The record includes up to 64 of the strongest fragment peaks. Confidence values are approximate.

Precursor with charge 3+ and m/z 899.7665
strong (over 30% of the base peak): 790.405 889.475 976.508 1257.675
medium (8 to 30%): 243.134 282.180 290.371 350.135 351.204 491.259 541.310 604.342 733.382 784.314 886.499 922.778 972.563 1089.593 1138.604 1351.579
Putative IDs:
1. SDFADTFTQVDAAAPALSVGELSTQR (strong)
Chemical formula: C116H181N31O43 | Theoretical neutral mass: 2696.2930 Da | Precursor error: -5.7 ppm | Intensity explained: 81% | Backbone bonds with an ion: 10 of 25 | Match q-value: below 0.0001 | Observed mass: 2696.278 Da
Interpreted peaks: 243.134 (int(EL)), 282.180 (int(PAL)), 350.135 (b3+), 491.259 (y4+), 604.342 (y5+), 733.382 (y6+), 784.314 (b7+), 790.405 (y7+), 889.475 (y8+), 976.508 (y9+), 1089.593 (y10+), 1257.675 (y12+), 1351.579 (b13-H2O+)

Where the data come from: The sample material stems from Microbacterium sp. Experimental condition: strain: HG3. Digestion enzyme: trypsin. Instrument used: Q Exactive HF.